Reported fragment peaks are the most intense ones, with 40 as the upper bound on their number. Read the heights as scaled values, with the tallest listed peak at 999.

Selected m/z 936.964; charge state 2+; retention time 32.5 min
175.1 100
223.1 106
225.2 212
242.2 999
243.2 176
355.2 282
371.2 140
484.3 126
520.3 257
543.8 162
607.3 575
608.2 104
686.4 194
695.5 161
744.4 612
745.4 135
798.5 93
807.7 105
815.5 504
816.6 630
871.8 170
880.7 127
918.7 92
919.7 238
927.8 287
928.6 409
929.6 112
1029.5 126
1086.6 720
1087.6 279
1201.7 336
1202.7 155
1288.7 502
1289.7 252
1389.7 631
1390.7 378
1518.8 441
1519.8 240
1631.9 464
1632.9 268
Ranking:
1. LQLETSDGTLAHSGSGGSR (prob. 0.99)
Modifications: none
Theoretical neutral mass: 1871.8973 Da
Explained intensity: 92%
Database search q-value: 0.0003
From protein: Uncharacterized protein (Tb08.5H5.480, Q57UJ2)
Measured neutral mass: 1871.913 Da
Order not fixed by the main ion series: G14-S18
Assignments:
175.1 100 y1
223.1 106 unknown
225.2 212 b2-NH3
242.2 999 b2
243.2 176 unknown
355.2 282 b3
371.2 140 unknown
484.3 126 b4
520.3 257 y6
543.8 162 y12²⁺
607.3 575 y7
608.2 104 y7 M+1
686.4 194 y15-H2O²⁺
695.5 161 y15²⁺
744.4 612 y8
745.4 135 y8 M+1
798.5 93 y9-NH3
807.7 105 y17-H2O²⁺
815.5 504 y9
816.6 630 y17²⁺
871.8 170 unknown
880.7 127 y18²⁺
918.7 92 unknown
919.7 238 unknown
927.8 287 prec-H2O²⁺
928.6 409 y10
929.6 112 y10 M+1
1029.5 126 y11
1086.6 720 y12
1087.6 279 y12 M+1
1201.7 336 y13
1202.7 155 y13 M+1
1288.7 502 y14
1289.7 252 y14 M+1
1389.7 631 y15
1390.7 378 y15 M+1
1518.8 441 y16
1519.8 240 y16 M+1
1631.9 464 y17
1632.9 268 y17 M+1

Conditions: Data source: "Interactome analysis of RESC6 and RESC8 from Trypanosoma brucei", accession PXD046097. Organism: Trypanosoma brucei. The study asks how the organizer protein RESC14 shapes protein interactions within the RNA editing substrate binding complex in Trypanosoma brucei mitochondria. RESC6 and RESC8 were TurboID-tagged in a RESC14 RNAi background, biotinylated mitochondrial proteins were pulled down with streptavidin, and the parental 29-13 cells served as the negative control. Digestion of the proteins employed trypsin. Spectra were acquired by HCD fragmentation; the instrument was Orbitrap Fusion Lumos. Expect fragment mass errors of up to 0.5 m/z.